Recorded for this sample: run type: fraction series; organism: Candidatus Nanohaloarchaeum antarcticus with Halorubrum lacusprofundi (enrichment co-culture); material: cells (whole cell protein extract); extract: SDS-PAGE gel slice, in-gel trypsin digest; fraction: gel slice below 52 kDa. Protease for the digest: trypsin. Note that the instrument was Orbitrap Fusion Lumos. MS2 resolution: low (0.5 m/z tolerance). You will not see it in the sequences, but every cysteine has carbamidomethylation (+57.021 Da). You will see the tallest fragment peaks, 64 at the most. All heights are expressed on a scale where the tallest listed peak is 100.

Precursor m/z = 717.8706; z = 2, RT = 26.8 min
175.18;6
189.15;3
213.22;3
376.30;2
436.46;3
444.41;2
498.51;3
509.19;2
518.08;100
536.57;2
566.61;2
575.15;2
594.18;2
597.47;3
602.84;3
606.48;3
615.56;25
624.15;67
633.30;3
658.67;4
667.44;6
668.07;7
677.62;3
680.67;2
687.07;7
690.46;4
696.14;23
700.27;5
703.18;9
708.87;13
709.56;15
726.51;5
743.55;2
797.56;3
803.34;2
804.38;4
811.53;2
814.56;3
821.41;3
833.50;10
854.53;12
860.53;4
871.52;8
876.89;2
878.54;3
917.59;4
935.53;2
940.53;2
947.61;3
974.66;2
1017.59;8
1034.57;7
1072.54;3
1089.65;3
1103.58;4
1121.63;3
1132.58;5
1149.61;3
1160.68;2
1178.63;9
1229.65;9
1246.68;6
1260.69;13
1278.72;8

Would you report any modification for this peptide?
No reportable modification.

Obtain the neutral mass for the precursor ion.
1433.727 Da, calculated as (m/z − 1.00728) × 2.

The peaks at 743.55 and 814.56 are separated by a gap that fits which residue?
Measured gap 71.01 versus residue mass 71.04: a match to alanine (A).

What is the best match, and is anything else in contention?
TSPDYGAEVALRR (prob. 0.99)

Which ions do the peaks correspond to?
518.08 -> y9^2; 624.15 -> y11^2; 708.87 -> p-18^2; 1260.69 -> b12; 854.53 -> y8-17; 1229.65 -> y11-17; 1017.59 -> y9-17; 871.52 -> y8; 1034.57 -> y9; 1246.68 -> y11; 667.44 -> y12^2; 175.18 -> y1; 1132.58 -> y10-17; 726.51 -> y6-17; 436.46 -> y8^2; 597.47 -> y5-17; 797.56 -> y7-17; 814.56 -> y7; 1149.61 -> y10; 189.15 -> b2; 821.41 -> b8; 743.55 -> y6; 444.41 -> y3; 803.34 -> b8-18